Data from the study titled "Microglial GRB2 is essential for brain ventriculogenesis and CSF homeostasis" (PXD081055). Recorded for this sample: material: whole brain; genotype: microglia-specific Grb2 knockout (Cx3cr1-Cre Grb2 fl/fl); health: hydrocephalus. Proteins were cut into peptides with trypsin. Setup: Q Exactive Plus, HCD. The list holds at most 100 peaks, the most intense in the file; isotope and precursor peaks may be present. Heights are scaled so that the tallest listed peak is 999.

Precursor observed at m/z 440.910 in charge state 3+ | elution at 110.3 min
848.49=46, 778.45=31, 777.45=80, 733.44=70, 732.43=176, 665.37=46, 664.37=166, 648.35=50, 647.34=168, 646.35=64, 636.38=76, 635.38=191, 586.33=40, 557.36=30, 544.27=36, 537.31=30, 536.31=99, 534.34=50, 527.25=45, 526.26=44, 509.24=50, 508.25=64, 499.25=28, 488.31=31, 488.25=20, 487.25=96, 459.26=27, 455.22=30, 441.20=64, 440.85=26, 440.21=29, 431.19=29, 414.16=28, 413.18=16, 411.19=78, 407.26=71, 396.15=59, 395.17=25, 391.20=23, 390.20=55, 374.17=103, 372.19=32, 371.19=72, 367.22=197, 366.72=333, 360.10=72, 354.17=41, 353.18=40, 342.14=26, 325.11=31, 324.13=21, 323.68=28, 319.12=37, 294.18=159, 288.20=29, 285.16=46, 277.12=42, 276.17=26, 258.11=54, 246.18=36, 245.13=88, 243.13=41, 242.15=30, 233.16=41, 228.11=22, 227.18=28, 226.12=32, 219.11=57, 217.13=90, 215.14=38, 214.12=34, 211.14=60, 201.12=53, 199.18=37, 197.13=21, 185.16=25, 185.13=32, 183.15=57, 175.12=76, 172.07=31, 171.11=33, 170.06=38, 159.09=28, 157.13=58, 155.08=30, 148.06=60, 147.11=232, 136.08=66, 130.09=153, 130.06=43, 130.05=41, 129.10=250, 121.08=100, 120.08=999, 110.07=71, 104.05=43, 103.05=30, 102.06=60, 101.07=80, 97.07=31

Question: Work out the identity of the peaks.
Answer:
mz,ion
120.08,F immonium
129.10,y1-H2O
147.11,y1
647.34,y5-NH3
664.37,y5
294.18,y2
130.09,y1-NH3
374.17,internal NSTA
121.08,F immonium 13C
536.31,y4
101.07,Q immonium
777.45,y6
371.19,internal IQE
407.26,y3
646.35,y5-H2O
102.06,E immonium
390.20,internal ELF
648.35,y5-NH3 13C
665.37,y5 13C
848.49,y7
285.16,b3
527.25,b6-NH3
526.26,b6-H2O
353.18,internal IQE-H2O
544.27,b6
171.11,b2
372.19,b4
778.45,y6 13C
455.22,b5-H2O
537.31,y4 13C
323.68,y5-H2O^2+
276.17,y2-H2O
391.20,internal ELF 13C

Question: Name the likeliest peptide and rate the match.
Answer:
1. IGNSTAIQELFK (99%)